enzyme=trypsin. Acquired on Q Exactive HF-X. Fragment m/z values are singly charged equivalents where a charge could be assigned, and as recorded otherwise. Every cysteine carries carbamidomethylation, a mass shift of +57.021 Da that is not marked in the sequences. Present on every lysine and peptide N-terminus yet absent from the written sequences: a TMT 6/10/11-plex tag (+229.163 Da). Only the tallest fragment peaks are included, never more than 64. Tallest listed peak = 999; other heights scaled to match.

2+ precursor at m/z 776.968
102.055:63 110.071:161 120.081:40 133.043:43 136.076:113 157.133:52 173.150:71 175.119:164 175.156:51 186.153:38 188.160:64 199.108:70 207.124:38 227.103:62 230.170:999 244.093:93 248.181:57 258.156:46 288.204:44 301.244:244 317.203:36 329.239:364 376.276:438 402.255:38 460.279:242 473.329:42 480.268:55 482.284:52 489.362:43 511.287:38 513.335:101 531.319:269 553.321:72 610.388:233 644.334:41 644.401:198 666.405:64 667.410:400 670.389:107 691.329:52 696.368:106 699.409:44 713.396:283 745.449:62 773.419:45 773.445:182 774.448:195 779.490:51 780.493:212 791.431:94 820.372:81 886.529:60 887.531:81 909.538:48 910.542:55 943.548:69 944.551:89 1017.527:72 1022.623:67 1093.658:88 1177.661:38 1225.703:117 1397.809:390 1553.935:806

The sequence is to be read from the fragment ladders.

The neutral mass of the precursor (m/z 776.968, 2+) is 1551.921 Da.

y ions read from the C-terminal end; the starting point is water plus a proton (19.018):
y1 376.276: +357.258 = K(+229.16)
y2 513.335: +137.059 = H
y3 610.388: +97.053 = P
y4 667.410: +57.022 = G
y5 780.493: +113.083 = L/I
y6 909.538: +129.045 = E
y7 1022.623: +113.085 = L/I
y8 1093.658: +71.035 = A
Whole peptide (MH+) minus the last y ion: 459.27 = a gap consistent with E + T, or M + V, after taking off the terminal +229.16

The b ladder begins at 1.007 (a proton) and is read from the N-terminus:
b1 329.239: +328.232 = V with the terminal +229.16
b2 460.279: +131.040 = M
b3 531.319: +71.040 = A
b4 644.401: +113.082 = L/I
b5 773.445: +129.044 = E
b6 886.529: +113.084 = L/I
b7 943.548: +57.019 = G
b9 1177.661: +234.113 = a gap consistent with A + Y, or F + S, or H + P
The whole peptide (MH+ - H2O) lies 357.26 above the last b ion, matching K(+229.16)

The peptide that matches is VMALELGPHK, with a calculated mass of 1551.921 Da. These steps cannot tell L from I.

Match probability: 0.99
What each peak is:
imm(E) 102.055
imm(H) 110.071
tag ion 230.170
a1+ 301.244
b1+ 329.239
y1+ 376.276
b2+ 460.279
y2+ 513.335
b3+ 531.319
y3+ 610.388
b4+ 644.401
y4+ 667.410
a5+ 745.449
b5+ 773.445
y5+ 780.493
b6+ 886.529
y6+ 909.538
y6+ iso1 910.542
b7+ 943.548
y7+ 1022.623
y8+ 1093.658
b9+ 1177.661